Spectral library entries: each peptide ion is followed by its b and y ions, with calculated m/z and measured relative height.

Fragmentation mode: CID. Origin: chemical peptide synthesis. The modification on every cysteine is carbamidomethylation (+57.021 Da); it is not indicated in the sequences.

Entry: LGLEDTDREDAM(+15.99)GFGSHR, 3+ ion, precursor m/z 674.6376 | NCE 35
200.109=1 y3^2
284.197=6 b3
302.154=3 y5^2
312.178=4 y2
330.664=5 y6^2
399.210=9 y3
404.182=9 y7^2
413.239=7 b4
439.701=30 y8^2
456.231=39 y4
497.214=11 y9^2
515.246=4 b9^2
528.266=15 b5
603.300=22 y5
608.278=20 b11^2
629.314=15 b6
660.321=100 y6
681.796=8 b12^2
697.299=18 y12^2
710.306=12 b13^2
744.341=9 b7
747.823=47 y13^2
783.841=11 b14^2
805.337=90 y14^2
807.357=15 y7
812.351=6 b15^2
855.867=6 b16^2
869.858=89 y15^2
878.394=12 y8
900.442=3 b8
924.397=13 b17^2
926.400=31 y16^2
954.911=53 y17^2
993.421=3 y9
1029.485=5 b9
1122.463=4 y10
1144.512=11 b10
1215.549=5 b11
1278.564=1 y11
1362.584=2 b12
1419.606=1 b13
1566.674=1 b14
1623.696=1 b15
1710.728=1 b16

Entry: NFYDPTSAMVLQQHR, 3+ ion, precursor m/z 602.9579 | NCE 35
175.119=1 y1
262.119=6 b2
312.178=1 y2
341.193=1 y5^2
390.727=1 y6^2
425.182=3 b3
440.236=1 y3
456.248=1 y7^2
535.282=1 y9^2
540.209=2 b4
568.295=6 y4
634.332=12 y11^2
637.262=1 b5
681.379=1 y5
691.846=18 y12^2
773.378=100 y13^2
780.448=1 y6
825.341=1 b7
846.912=1 y14^2
896.378=1 b8
911.488=1 y7
982.525=1 y8
1027.419=1 b9
1069.557=1 y9
1126.487=1 b10
1170.605=1 y10
1367.630=1 b12
1382.685=1 y12

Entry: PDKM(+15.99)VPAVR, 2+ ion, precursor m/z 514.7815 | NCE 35
175.119=7 y1
213.087=7 b2
271.176=1 y5^2
274.187=1 y2
294.147=1 b5^2
341.182=20 b3
344.694=1 y6^2
345.224=2 y3
378.191=1 b7^2
408.742=100 y7^2
427.726=1 b8^2
442.277=70 y4
466.255=29 y8^2
488.217=11 b4
541.346=37 y5
587.286=25 b5
684.339=1 b6
688.381=57 y6
755.376=1 b7
816.476=11 y7
854.444=8 b8
931.503=4 y8

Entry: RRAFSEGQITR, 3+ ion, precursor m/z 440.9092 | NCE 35
138.587=1 y2^2
266.161=1 b4^2
276.167=23 y2
287.669=11 y5^2
309.677=1 b5^2
313.210=2 b2
352.190=10 y6^2
384.247=2 b3
389.251=41 y3
469.241=1 y8^2
517.309=15 y4
523.281=40 b9^2
531.315=3 b4
574.331=100 y5
582.810=22 y10^2
618.347=1 b5
703.373=10 y6
747.390=1 b6
790.405=5 y7
804.411=1 b7
932.470=2 b8
937.474=4 y8
1008.511=4 y9
1045.554=1 b9
1146.601=1 b10

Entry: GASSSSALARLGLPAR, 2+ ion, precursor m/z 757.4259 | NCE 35
246.156=3 y2
303.130=2 b4
343.209=11 y3
390.162=4 b5
427.272=5 y8^2
456.293=9 y4
477.194=5 b6
483.814=4 y9^2
501.272=7 b11^2
513.314=17 y5
519.333=7 y10^2
562.849=10 y11^2
586.325=3 b13^2
606.365=6 y12^2
626.398=31 y6
634.852=15 b14^2
649.881=16 y13^2
661.315=8 b8
670.370=10 b15^2
693.397=68 y14^2
728.915=100 y15^2
732.352=21 b9
782.500=5 y7
853.537=9 y8
888.453=12 b10
966.621=10 y9
1001.537=9 b11
1037.658=5 y10
1058.559=9 b12
1124.690=6 y11
1171.643=28 b13
1211.722=3 y12
1268.696=2 b14
1298.754=1 y13
1339.733=21 b15
1385.786=3 y14

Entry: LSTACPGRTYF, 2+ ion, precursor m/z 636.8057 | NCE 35
201.123=1 b2
302.171=1 b3
322.164=1 y5^2
329.150=10 y2
370.690=1 y6^2
373.208=6 b4
422.211=1 b8^2
430.197=3 y3
450.705=11 y7^2
472.735=3 b9^2
486.224=2 y8^2
533.239=18 b5
536.748=27 y9^2
554.266=42 b10^2
580.264=3 y10^2
586.298=4 y4
630.292=1 b6
643.320=2 y5
687.313=2 b7
740.373=100 y6
843.414=10 b8
900.403=43 y7
944.462=13 b9
971.440=10 y8
1072.488=7 y9
1107.525=4 b10
1159.520=2 y10

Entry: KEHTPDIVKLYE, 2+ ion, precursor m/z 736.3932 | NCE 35
258.145=4 b2
311.124=14 y2
382.731=1 y6^2
395.204=8 b3
411.211=1 b7^2
424.208=7 y3
440.245=1 y7^2
488.771=1 y8^2
496.251=20 b4
524.793=13 b9^2
539.295=2 y9^2
552.303=27 y4
581.335=68 b10^2
593.304=1 b5
607.824=12 y10^2
651.371=9 y5
662.867=100 b11^2
672.346=13 y11^2
708.331=21 b6
764.455=17 y6
821.415=12 b7
879.482=2 y7
920.484=44 b8
976.535=63 y8
1048.579=35 b9
1077.583=15 y9
1161.663=14 b10
1214.642=11 y10
1324.726=1 b11
1343.684=4 y11

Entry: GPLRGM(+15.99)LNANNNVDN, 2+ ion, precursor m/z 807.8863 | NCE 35
248.088=1 y2
268.166=1 b3
347.156=2 y3
424.267=8 b4
428.229=1 b8^2
461.199=5 y4
463.747=1 b9^2
481.288=3 b5
575.242=5 y5
577.790=4 b11^2
628.324=16 b6
634.812=12 b12^2
674.307=2 y12^2
684.346=77 b13^2
689.285=11 y6
730.849=2 y13^2
741.408=100 b7
741.860=100 b14^2
760.322=12 y7
779.376=2 y14^2
855.451=27 b8
874.365=10 y8
926.488=31 b9
987.449=6 y9
1040.531=22 b10
1134.484=1 y10
1154.573=16 b11
1191.506=6 y11
1268.616=6 b12
1347.607=3 y12
1367.685=2 b13
1460.691=1 y13
1482.712=1 b14

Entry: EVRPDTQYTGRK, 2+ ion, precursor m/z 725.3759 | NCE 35
385.219=9 b3
461.283=2 y4
482.272=1 b4
495.238=1 b8^2
533.270=3 y9^2
574.273=1 b10^2
597.299=100 b5
611.320=2 y10^2
624.346=3 y5
652.323=53 b11^2
698.347=6 b6
752.405=2 y6
826.405=1 b7
853.453=56 y7
968.480=1 y8
989.469=1 b8
1065.532=21 y9
1090.516=2 b9
1147.538=1 b10
1320.702=1 y11

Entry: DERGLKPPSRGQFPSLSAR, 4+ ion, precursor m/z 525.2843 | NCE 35
167.098=1 y3^2
175.119=1 y1
201.093=2 b3^2
223.640=1 y4^2
245.077=1 b2
246.156=1 y2
266.149=1 b7^3
267.156=1 y5^2
286.145=1 b5^2
298.500=1 b8^3
315.682=7 y6^2
327.510=1 b9^3
333.188=3 y3
350.193=4 b6^2
379.544=1 b10^3
398.719=16 b7^2
401.178=1 b3
402.551=1 y11^3
434.902=2 y12^3
441.237=1 b12^3
446.272=6 y4
447.246=2 b8^2
453.246=1 y8^2
458.199=4 b4
467.253=100 y13^3
481.756=2 y9^2
490.260=8 b13^3
490.762=8 b9^2
509.951=4 y14^3
533.304=6 y5
551.622=1 b15^3
559.807=1 y10^2
566.653=1 y16^3
568.812=1 b10^2
571.283=18 b5
589.316=2 b16^3
603.323=2 y11^2
618.327=3 b17^3
618.687=3 y17^3
630.357=9 y6
642.006=2 b18^3
651.849=43 y12^2
661.352=3 b12^2
661.701=3 y18^3
699.378=32 b6
700.376=75 y13^2
734.886=12 b13^2
764.423=1 y14^2
777.425=1 y7
796.431=1 b7
820.965=1 y15^2
826.929=1 b15^2
849.476=1 y16^2
883.471=1 b16^2
893.484=1 b8
905.484=1 y8
927.526=1 y17^2
962.505=1 y9
1136.617=1 b10